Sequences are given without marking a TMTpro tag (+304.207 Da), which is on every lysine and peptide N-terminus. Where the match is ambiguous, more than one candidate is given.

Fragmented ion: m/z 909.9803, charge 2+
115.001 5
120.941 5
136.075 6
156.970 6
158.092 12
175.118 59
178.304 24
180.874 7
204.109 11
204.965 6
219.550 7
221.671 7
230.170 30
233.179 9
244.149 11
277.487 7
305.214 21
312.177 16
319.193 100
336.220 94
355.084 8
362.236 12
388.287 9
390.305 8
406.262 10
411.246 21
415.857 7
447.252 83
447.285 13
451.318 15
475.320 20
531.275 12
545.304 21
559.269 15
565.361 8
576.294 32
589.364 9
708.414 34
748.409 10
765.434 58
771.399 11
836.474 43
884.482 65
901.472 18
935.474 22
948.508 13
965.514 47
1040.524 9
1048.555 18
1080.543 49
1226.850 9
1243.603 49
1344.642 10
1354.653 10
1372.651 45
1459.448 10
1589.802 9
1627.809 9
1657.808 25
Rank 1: GINSGSDLPEEQLR
Match confidence: very strong, 99%
Formula: C70[13C]7H128N20[15N]2O28; Calculated mass: 1817.9444 Da; Bond coverage: 7 of 13; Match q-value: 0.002; Protein: Cytohesin-4 (Cyth4, Q80YW0); Protein positions: 219-232; Observed mass: 1817.946 Da
Marked peaks: 158.092 y1-NH3, 175.118 y1, 305.214 cleaved tag, 362.236 b1, 475.320 b2, 545.304 y4, 589.364 b3, 771.399 y6, 884.482 y7, 901.472 precursor-NH3++, 935.474 b7, 1048.555 b8, 1344.642 y12, 1627.809 b13-NH3

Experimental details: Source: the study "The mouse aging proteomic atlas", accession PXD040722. The sample is from Mus musculus. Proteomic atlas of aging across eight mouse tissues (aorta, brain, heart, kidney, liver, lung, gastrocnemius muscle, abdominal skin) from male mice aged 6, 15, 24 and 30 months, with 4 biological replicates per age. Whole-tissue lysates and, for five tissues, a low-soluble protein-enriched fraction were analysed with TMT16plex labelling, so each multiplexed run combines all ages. Recorded for this sample: strain: C57BL/6J; genotype: wild type; mixed in run: ages 6, 15, 24 and 30 months. Digestion: trypsin. The mass spectrometer used for acquisition was Orbitrap Fusion Lumos.